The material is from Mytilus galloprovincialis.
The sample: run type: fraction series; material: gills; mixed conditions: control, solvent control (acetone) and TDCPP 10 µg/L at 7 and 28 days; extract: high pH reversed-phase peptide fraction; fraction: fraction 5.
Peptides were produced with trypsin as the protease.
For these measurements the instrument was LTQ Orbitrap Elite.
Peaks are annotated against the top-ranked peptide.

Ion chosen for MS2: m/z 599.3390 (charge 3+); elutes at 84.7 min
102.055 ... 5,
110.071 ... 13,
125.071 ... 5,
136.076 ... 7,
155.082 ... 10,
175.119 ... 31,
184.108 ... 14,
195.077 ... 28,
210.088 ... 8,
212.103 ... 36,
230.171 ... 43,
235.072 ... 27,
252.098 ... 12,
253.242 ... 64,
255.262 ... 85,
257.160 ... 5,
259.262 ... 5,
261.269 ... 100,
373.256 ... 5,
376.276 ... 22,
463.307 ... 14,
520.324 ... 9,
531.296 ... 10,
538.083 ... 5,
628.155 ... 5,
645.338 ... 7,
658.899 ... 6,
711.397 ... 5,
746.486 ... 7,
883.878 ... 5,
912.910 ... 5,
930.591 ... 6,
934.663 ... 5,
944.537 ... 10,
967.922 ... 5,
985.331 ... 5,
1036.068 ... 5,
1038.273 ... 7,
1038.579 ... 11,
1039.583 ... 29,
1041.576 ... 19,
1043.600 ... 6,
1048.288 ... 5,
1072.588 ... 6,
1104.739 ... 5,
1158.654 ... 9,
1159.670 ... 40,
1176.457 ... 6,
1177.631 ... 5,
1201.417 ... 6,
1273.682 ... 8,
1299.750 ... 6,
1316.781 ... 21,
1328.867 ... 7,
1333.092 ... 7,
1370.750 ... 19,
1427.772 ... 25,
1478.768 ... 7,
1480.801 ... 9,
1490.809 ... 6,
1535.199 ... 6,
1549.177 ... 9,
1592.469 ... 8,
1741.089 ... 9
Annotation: 175.119 (y1 +R); 373.256 (y3 +VV); 520.324 (y4 +F); 1316.781 (y9); 658.899 (y9^2+); 212.103 (b2 +NP); 257.160 (y2-17); 195.077 (b2-17); 252.098 (b3-17); 184.108 (a2); 102.055 (imm E); 230.171 (tag ion)
Shortlist:
  NPGPNPNEK(tmt)VFVVR - 90%
Modified residues: a TMT 6/10/11-plex tag on K9
Chemical formula: C78[13C]4H131N22[15N]O22
Monoisotopic mass: 1794.9944 Da
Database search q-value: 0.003
Source protein: Far upstream element-binding protein (MGAL_10B027877, A0A8B6FWW3)
Species: Mytilus galloprovincialis
Observed mass: 1794.995 Da